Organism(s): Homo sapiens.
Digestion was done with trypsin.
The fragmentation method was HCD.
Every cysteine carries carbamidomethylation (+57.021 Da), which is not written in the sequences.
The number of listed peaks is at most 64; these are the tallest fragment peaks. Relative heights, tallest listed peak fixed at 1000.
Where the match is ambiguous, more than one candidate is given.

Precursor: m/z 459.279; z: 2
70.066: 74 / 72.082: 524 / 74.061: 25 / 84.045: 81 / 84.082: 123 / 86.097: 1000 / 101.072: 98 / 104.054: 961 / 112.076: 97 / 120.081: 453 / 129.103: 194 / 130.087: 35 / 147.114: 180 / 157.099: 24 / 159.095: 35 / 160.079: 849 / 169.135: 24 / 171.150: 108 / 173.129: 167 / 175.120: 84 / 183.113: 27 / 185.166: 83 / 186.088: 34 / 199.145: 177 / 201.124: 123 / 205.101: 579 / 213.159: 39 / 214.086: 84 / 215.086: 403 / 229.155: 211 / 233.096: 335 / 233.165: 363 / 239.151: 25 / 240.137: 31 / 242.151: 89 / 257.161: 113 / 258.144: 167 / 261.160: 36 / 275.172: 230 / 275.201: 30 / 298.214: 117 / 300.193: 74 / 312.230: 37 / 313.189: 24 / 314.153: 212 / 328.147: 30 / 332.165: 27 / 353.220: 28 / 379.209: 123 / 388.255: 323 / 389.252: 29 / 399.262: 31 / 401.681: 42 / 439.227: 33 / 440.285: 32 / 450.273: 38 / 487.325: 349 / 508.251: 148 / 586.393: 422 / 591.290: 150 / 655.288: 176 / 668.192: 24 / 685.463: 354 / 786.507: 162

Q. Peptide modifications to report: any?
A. No, none to report.

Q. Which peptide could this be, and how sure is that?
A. MTVVVLQK
Confidence: secure

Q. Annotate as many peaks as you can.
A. immonium V at 72.082, immonium T at 74.061, immonium Q-NH3 at 84.045, immonium K-NH3 at 84.082, immonium L/I at 86.097, immonium Q at 101.072, immonium M at 104.054, y1-H2O at 129.103, y1-NH3 at 130.087, y1 at 147.114, int. VV-CO at 171.150, int. TV-CO at 173.129, int. TV-H2O at 183.113, int. VL-CO at 185.166, int. VV at 199.145, int. TV at 201.124, a2 at 205.101, int. VL at 213.159, b2-H2O at 215.086, b2 at 233.096, int. LQ at 242.151, y2-H2O at 257.161, y2-NH3 at 258.144, y2 at 275.172, int. VVV at 298.214, int. TVV at 300.193, int. VVL at 312.230, b3-H2O at 314.153, b3 at 332.165, y3 at 388.255, int. TVVV at 399.262, int. VVLQ at 440.285, p-H2O²⁺ at 450.273, y4 at 487.325, y5 at 586.393, y6 at 685.463, y7 at 786.507

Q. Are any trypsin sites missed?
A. The peptide contains none.

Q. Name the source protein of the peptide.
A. Zinc finger protein 644 (ZNF644, Q9H582), residues 836 to 843.

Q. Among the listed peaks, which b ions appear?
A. b2 and b3.